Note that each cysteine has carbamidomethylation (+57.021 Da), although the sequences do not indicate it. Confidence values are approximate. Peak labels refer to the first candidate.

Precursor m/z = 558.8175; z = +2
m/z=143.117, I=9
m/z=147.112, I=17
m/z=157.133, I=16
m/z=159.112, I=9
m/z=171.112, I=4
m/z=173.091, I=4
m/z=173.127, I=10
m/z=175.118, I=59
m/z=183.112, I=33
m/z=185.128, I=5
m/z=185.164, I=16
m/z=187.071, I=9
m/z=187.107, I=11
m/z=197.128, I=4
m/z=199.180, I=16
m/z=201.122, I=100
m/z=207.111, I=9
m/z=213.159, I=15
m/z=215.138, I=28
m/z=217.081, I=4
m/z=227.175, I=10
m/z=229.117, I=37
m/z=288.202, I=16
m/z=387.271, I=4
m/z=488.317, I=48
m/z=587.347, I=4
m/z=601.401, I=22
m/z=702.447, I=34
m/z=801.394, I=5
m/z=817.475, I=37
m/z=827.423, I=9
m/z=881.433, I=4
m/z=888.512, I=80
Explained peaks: y1 (175.118); y2 (288.202); y3 (387.271); y4 (488.317); y5 (601.401); y6 (702.447); y7 (817.475); y8 (888.512); b2 (229.117); a2 (201.122); int. VA-28 (143.117); int. VA (171.112); int. VI-28 (185.164); int. AD (187.071); int. TI-18 (197.128); int. VI (213.159); int. TI (215.138); int. DT (217.081)
Best hit: EVADTITVIR
Posterior probability: 0.99
Modified residues: none
Molecular formula: C48H85N13O17
Theoretical neutral mass: 1115.6186 Da
Error: +1.6 ppm
Cleavages seen: 8 of 9
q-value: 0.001
Observed mass: 1115.620 Da
Residues the ladder does not order: E1-V2

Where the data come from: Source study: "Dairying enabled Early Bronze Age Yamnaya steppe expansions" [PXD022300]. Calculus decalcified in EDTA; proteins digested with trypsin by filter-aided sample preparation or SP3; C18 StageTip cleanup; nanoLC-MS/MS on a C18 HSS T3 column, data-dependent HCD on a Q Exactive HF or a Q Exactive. Sample details: organism: Homo sapiens; material: dental calculus (ancient). The peptides come from proteins digested with trypsin. Spectrometer: Q Exactive HF.